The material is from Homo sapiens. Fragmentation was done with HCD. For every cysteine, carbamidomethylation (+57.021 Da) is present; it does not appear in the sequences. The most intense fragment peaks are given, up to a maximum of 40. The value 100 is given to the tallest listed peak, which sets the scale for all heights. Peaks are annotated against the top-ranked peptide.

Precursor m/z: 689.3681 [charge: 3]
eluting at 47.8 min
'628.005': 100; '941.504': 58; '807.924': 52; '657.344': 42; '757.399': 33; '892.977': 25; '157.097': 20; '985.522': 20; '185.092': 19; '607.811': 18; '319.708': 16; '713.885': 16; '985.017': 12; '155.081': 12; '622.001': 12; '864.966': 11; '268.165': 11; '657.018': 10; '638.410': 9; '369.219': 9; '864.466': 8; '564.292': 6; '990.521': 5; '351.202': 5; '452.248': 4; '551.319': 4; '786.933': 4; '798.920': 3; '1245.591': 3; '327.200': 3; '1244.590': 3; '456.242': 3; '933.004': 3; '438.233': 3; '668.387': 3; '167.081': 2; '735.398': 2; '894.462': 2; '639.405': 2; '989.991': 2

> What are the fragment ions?
155.081 internal PG; 157.097 a2; 167.081 b2-H2O; 185.092 b2; 268.165 internal PGL; 319.708 y5++; 452.248 b5; 456.242 internal PGLTS; 564.292 y10++; 607.811 y11++; 628.005 y18+++; 638.410 y5; 657.018 y19+++; 657.344 y12++; 713.885 y13++; 735.398 b8-H2O; 757.399 y14++; 798.920 y15-H2O++; 807.924 y15++; 864.466 y16++; 864.966 y16++ iso1; 892.977 y17++; 941.504 y18++; 985.017 y19++; 985.522 y19++ iso1

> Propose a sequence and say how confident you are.
PSPGLTSIVSGTSEDLRPPR 0.99